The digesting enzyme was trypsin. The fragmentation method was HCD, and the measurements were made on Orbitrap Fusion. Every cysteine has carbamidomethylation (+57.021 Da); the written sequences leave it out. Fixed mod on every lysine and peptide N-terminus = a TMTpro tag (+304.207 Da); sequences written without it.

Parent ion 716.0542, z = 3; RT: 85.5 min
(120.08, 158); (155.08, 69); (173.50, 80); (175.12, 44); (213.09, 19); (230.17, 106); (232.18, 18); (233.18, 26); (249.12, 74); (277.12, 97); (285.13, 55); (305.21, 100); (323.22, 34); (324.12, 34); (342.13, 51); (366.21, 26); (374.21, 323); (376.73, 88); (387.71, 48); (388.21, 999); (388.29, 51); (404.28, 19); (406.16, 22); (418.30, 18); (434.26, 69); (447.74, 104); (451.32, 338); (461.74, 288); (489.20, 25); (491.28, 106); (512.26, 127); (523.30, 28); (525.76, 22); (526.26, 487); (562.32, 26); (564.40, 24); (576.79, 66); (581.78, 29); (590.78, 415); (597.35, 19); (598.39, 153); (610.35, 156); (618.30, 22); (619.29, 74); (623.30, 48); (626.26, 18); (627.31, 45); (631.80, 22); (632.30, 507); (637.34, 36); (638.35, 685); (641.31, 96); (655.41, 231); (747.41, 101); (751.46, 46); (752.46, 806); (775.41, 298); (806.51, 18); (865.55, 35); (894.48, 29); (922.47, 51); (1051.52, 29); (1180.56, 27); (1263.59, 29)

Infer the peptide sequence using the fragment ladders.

Converting the precursor at m/z 716.0542 (3+) to neutral mass gives 2145.141 Da.

y series, read from the C-terminus, starting from water plus a proton (19.018):
y1 451.32: +432.30 = K(+304.21)
y2 598.39: +147.07 = F
y3 655.41: +57.02 = G
y4 752.46: +97.05 = P
y5 865.55: +113.09 = L/I
Mass difference, last y ion to MH+: 1280.60 = a gap of unknown composition

b series (read from the N-terminus; start 1.007, a proton):
b1 434.26: +433.25 = E with the terminal +304.21
b2 491.28: +57.02 = G
b3 638.35: +147.07 = F
b4 775.41: +137.06 = H
b5 922.47: +147.06 = F
b6 1051.52: +129.05 = E
b7 1180.56: +129.04 = E

From b 1180.56, y 865.55 and the neutral mass: 101.05 = T

This spectrum was matched to EGFHFEETLPGFK, which has a computed mass of 2145.139 Da. These steps cannot tell L from I.

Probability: 99%
Assigned peaks:
388.21 b4++
752.46 y4
638.35 b3
632.30 b8-H2O++
526.26 b6++
590.78 b7++
451.32 y1
775.41 b4
461.74 b5++
655.41 y3
120.08 imm F
610.35 a3
598.39 y2
491.28 b2
747.41 a4
305.21 cleaved tag
277.12 int FE
641.31 b8++
376.73 y4++
249.12 int FE-CO
155.08 int PG
434.26 b1
285.13 int FH
922.47 b5
865.55 y5
894.48 a5
581.78 b7-H2O++
1263.59 b8-H2O
1051.52 b6
1180.56 b7
406.16 int FEE